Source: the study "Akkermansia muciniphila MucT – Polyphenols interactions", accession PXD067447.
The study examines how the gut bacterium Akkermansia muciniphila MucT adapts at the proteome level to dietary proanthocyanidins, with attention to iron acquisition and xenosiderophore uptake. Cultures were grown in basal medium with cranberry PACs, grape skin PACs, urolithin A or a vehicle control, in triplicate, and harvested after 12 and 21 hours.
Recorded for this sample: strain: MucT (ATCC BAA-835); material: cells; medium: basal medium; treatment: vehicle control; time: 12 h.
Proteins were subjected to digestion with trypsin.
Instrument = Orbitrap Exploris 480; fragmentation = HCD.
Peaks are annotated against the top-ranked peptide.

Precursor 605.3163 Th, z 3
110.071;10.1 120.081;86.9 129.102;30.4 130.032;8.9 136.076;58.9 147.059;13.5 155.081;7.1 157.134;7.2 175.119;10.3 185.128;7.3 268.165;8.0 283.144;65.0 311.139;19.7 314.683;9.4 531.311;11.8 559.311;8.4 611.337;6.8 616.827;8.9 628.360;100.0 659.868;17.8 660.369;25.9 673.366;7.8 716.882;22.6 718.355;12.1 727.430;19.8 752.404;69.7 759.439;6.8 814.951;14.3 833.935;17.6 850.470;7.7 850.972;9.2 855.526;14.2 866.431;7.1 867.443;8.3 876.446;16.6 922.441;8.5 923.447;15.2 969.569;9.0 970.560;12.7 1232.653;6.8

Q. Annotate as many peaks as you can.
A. 175.119 = y1+ +R, 531.311 = y4+ +PKM, 628.360 = y5+ +P, 314.683 = y5++, 727.430 = y6+ +V, 855.526 = y7+ +K, 970.560 = y8+ +D, 559.311 = y9++ +F, 1232.653 = y10+ +D, 616.827 = y10++, 673.366 = y11++ +I, 716.882 = y12++ +S, 752.404 = y13++ +A, 833.935 = y14++ +Y, 311.139 = b2+ +FY, 611.337 = y5-NH3+, 283.144 = a2+, 120.081 = imm F, 136.076 = imm Y

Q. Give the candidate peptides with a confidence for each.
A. FYASIDFDKVPPKMR (99%)

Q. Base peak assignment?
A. At m/z 628.360: y5+, corresponding to the last 5 residues (PPKMR), charge 1+.

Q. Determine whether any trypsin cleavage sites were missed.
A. It contains 2, located after K9 and K13.

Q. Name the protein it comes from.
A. Tetratricopeptide TPR_2 repeat protein (Amuc_1240, B2URI0), residues 398 to 412.

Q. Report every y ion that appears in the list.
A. y1, y4, y5, y6, y7, y8, y9, y10, y11, y12, y13 and y14.